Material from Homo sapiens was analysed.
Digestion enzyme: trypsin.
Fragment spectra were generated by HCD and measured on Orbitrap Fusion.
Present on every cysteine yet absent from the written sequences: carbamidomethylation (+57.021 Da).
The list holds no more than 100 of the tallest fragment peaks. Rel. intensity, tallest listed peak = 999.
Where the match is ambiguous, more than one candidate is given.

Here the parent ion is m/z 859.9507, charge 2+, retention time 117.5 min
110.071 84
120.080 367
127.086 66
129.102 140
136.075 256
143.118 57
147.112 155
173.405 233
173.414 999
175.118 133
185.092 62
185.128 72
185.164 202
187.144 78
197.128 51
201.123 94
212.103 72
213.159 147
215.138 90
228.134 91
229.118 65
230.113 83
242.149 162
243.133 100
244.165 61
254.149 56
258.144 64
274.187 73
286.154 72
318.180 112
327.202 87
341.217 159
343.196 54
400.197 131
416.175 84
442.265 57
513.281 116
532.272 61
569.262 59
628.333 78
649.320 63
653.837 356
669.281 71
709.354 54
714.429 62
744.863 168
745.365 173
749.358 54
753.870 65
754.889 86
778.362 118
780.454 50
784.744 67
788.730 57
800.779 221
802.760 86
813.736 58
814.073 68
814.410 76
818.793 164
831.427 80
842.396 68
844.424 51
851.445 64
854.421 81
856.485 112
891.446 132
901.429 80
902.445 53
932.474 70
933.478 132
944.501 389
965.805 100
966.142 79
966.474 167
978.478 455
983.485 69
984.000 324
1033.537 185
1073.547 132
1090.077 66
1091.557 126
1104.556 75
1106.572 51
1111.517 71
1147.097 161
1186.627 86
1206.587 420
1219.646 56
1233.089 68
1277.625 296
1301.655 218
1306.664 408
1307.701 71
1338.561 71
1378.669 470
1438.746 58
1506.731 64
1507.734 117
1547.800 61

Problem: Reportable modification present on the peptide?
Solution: The answer is no.

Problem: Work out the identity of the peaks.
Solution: 147.11 [y_1] | 649.32 [y_5] | 778.36 [y_6] | 891.45 [y_7] | 978.48 [y_8] | 1091.56 [y_9] | 1206.59 [y_10] | 1277.63 [y_11] | 1378.67 [y_12] | 1506.73 [y_13] | 753.87 [y_13(2+)] | 213.16 [b_2] | 341.22 [b_3] | 442.27 [b_4] | 628.33 [b_6] | 129.10 [y_1-18] | 258.14 [y_2-18] | 1073.55 [y_9-18] | 744.86 [y_13-18(2+)] | 185.16 [a_2] | 343.20 [internal LQT] | 416.18 [internal QTAD] | 745.37 [y_13-18(2+) iso1] | 1507.73 [y_13 iso1]

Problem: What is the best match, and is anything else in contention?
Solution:
* VLQTADISIEEMIEK, probability 0.99

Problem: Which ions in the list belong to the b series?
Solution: b2, b3, b4 and b6.